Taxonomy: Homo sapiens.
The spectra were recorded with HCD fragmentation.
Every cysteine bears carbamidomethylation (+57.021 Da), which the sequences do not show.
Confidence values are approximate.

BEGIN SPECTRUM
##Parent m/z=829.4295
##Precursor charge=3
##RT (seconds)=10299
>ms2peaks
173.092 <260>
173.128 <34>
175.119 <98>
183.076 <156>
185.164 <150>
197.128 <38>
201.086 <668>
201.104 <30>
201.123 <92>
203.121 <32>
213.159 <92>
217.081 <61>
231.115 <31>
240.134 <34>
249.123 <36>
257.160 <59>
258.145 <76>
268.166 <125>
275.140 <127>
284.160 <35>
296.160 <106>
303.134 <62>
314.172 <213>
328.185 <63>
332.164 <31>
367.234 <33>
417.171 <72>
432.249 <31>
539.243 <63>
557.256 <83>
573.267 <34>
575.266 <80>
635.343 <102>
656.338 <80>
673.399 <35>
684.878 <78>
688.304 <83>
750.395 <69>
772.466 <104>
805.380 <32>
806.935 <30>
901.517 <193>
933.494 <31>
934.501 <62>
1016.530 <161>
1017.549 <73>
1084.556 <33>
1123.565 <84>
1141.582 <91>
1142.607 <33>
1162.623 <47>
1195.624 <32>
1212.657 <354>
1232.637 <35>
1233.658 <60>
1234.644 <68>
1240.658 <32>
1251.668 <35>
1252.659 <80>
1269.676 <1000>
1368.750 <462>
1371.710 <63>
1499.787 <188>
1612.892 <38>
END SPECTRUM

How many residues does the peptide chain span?
The peptide has 23 residues.

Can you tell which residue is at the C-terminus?
K, lysine.

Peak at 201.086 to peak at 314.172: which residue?
The spacing comes out at 113.086. That corresponds to leucine or isoleucine (L/I), residue mass 113.084.

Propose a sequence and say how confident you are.
EAIVDTGTSLMVGPVDEVRELQK (99%)

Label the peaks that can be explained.
173.092 a(2), 173.128 internal-SL-CO, 183.076 b(2)-H2O, 185.164 internal-IV-CO, 197.128 internal-PV, 201.086 b(2), 201.123 internal-SL, 203.121 internal-MV-CO, 213.159 internal-IV, 217.081 internal-DT, 231.115 internal-MV, 257.160 y(2)-H2O, 258.145 y(2)-NH3, 296.160 b(3)-H2O, 314.172 b(3), 328.185 internal-IVD, 332.164 internal-SLM, 635.343 y(11)++, 673.399 y(5), 684.878 y(12)++, 750.395 y(13)++, 772.466 y(6), 806.935 y(14)++, 901.517 y(7), 1016.530 y(8), 1195.624 y(10)-NH3, 1212.657 y(10), 1251.668 y(11)-H2O, 1252.659 y(11)-NH3, 1269.676 y(11), 1368.750 y(12), 1499.787 y(13), 1612.892 y(14)